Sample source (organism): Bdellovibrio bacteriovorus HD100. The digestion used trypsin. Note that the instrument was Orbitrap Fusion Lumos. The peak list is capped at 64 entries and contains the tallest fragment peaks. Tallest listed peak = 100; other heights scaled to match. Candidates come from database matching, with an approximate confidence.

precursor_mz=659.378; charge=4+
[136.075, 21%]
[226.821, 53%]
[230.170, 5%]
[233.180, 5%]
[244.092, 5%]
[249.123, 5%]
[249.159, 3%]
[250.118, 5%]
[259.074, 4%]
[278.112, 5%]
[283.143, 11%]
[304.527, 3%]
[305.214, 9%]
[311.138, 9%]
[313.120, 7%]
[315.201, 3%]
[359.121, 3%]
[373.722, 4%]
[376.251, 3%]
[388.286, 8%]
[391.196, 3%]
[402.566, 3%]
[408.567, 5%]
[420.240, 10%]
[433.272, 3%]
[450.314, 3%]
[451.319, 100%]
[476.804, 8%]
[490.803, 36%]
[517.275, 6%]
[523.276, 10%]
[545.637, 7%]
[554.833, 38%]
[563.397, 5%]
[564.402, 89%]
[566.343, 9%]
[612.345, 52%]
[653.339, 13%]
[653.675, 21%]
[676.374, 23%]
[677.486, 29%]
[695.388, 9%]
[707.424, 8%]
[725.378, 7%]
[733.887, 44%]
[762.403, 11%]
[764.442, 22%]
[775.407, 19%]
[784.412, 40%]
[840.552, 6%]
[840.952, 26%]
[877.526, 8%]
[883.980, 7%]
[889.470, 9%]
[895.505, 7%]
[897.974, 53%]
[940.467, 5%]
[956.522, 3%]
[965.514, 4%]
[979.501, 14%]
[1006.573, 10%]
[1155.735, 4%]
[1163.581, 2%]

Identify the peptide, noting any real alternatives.
(tmtpro)-DQK(tmtpro)QDQDTLNYLIK(tmtpro) (99%)

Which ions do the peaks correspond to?
y1 (451.319) | y2 (564.402) | y3 (677.486) | y4 (840.552) | b1 (420.240) | b3 2+ (490.803) | b4 2+ (554.833) | b5 2+ (612.345) | b6 2+ (676.374) | b7 2+ (733.887) | b8 2+ (784.412) | b9 2+ (840.952) | b10 2+ (897.974) | b11 2+ (979.501) | b7-NH3 2+ (725.378) | b8-H2O 2+ (775.407) | int. QD (244.092) | int. NY-CO (250.118) | int. NY (278.112) | int. DQD (359.121) | int. LNY (391.196) | immonium Y (136.075) | tag ion (305.214)

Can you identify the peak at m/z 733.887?
The peak at m/z 733.887 belongs to b7 2+, i.e. the first 7 residues (DQKQDQD), charge 2+.

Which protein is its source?
Putative integral membrane protein containing HD domain (Bd2421, Q6MKH2), residues 199 to 212.

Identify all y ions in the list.
y1, y2, y3 and y4.